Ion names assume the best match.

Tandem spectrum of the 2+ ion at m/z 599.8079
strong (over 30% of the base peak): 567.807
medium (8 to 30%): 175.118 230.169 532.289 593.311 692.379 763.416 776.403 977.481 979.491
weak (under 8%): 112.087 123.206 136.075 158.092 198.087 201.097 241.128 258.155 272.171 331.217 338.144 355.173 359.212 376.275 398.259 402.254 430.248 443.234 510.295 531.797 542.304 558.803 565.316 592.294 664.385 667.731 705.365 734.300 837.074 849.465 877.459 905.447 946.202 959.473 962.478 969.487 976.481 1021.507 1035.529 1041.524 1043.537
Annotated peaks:
- 175.12: y(1)
- 359.21: b(1)
- 430.25: b(2)
- 593.31: b(3)
- 692.38: b(4)
- 763.42: b(5)
- 877.46: b(6)
- 158.09: y(1)-NH3
- 258.16: y(2)-CH4SO
- 443.23: y(4)-CH4SO
- 542.30: y(5)-CH4SO
- 705.37: y(6)-CH4SO
- 776.40: y(7)-CH4SO
- 331.22: a(1)
- 402.25: a(2)
- 565.32: a(3)
- 664.39: a(4)
- 849.47: a(6)
- 567.81: prec-CH4SO++
- 112.09: immonium R-NH3
- 136.08: immonium Y
- 230.17: intact tag
Sequence: [TMT6plex]-EAYVANM[Oxidation]R
Estimated confidence: 0.99

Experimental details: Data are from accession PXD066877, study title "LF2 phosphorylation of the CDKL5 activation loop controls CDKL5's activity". The biological material was derived from Chlamydomonas reinhardtii. The study asks how the kinase CDKL5 (LF5) is activated by LF2 and how its loss changes cilia in Chlamydomonas. Purified flagella from wild type and lf5 mutant cells, along with CDKL5 mutant and rescued strains, were compared by TMT-labelled proteomics and phosphoproteomics. Each run holds a TMT mix of several strains. Conditions of this sample: method: TMT 6-plex, Q Exactive Plus. Digestion protease: trypsin. Ions fragmented via HCD.